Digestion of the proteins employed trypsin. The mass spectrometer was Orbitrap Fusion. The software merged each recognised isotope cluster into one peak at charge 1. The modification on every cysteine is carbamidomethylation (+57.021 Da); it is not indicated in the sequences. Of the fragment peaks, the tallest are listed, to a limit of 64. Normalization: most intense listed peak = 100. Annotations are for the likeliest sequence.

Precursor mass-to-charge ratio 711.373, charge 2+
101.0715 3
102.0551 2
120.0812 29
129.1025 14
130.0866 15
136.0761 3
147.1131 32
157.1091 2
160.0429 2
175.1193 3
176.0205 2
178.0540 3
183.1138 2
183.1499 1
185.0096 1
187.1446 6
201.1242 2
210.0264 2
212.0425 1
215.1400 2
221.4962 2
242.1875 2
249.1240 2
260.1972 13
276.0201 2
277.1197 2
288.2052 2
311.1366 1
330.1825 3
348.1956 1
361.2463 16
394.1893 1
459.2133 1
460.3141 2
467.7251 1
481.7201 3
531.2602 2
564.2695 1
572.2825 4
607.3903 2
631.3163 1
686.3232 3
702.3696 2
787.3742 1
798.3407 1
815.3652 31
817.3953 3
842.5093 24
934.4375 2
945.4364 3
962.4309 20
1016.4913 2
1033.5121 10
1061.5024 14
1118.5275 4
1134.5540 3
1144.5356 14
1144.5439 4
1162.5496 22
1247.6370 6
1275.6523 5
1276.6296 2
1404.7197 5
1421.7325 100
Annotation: [(147.1131, "y1 +K"), (260.1972, "y2 +I"), (361.2463, "y3 +T"), (460.3141, "y4 +V"), (572.2825, "b5"), (686.3232, "b6 +N"), (815.3652, "b7 +E"), (962.4309, "b8 +F"), (481.7201, "b8(2+)"), (1061.5024, "b9 +V"), (531.2602, "b9(2+)"), (1162.5496, "b10 +T"), (129.1025, "y1-H2O"), (130.0866, "y1-NH3"), (242.1875, "y2-H2O"), (1033.5121, "y9-NH3"), (1247.6370, "y11-H2O"), (798.3407, "b7-NH3"), (1144.5356, "b10-H2O"), (787.3742, "a7"), (934.4375, "a8"), (1134.5540, "a10"), (702.3696, "p-H2O(2+)"), (1421.7325, "p"), (183.1138, "int(VT-H2O)"), (187.1446, "int(TI-CO)"), (201.1242, "int(VT)"), (215.1400, "int(TI)"), (249.1240, "int(EF-CO)"), (277.1197, "int(EF)"), (330.1825, "int(FVT-H2O)"), (348.1956, "int(FVT)"), (102.0551, "imm(E)"), (120.0812, "imm(F)")]
Leading candidate: RTNAENEFVTIK
Confidence: 99%
Calculated monoisotopic mass: 1420.7310 Da
Bonds covered: 7 of 11
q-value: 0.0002
From protein: Keratin, type II cytoskeletal 1 (KRT1, P04264)
Residues: 277-288
Protein's organism: Homo sapiens
Observed mass: 1420.731 Da